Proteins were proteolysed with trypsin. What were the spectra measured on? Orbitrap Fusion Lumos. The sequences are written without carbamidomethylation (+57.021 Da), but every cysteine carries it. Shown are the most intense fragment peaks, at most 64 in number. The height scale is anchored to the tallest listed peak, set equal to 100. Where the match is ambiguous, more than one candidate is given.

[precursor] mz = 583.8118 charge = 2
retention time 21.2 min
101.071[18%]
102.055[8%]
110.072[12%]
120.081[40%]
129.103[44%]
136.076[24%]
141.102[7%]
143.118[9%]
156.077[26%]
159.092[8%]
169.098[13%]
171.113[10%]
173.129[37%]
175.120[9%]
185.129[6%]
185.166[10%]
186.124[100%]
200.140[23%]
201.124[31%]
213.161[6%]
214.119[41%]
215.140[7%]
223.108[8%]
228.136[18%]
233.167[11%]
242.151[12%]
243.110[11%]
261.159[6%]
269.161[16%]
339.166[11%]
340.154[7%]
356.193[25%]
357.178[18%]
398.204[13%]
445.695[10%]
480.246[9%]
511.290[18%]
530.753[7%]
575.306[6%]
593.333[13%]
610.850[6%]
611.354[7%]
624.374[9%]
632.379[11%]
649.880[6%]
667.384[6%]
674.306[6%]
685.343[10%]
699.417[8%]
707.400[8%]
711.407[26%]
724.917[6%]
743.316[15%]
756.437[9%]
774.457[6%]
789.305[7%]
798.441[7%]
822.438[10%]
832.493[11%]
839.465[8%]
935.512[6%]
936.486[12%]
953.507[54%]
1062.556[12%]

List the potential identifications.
{"NVNQSLLELH": 0.99}

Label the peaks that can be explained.
a2 186.124; y8 953.507; b2 214.119; y1 156.077; y6 711.407; imm. Q 101.071; y4 511.290; y2 269.161; y3 398.204; imm. H 110.072; y8-17 936.486; y7-17 822.438; y5 624.374; imm. E 102.055; y7 839.465; prec-17^2+ 575.306

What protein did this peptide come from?
Ferritin heavy chain (FTH1, P02794), residues 110 to 119; the same sequence is also encoded elsewhere (other genes: 1).

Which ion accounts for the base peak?
At m/z 186.124: a2, corresponding to the first 2 residues (NV), charge 1+, minus CO.

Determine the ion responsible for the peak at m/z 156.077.
m/z 156.077 is assigned as y1, that is, the last residue (H), charge 1+.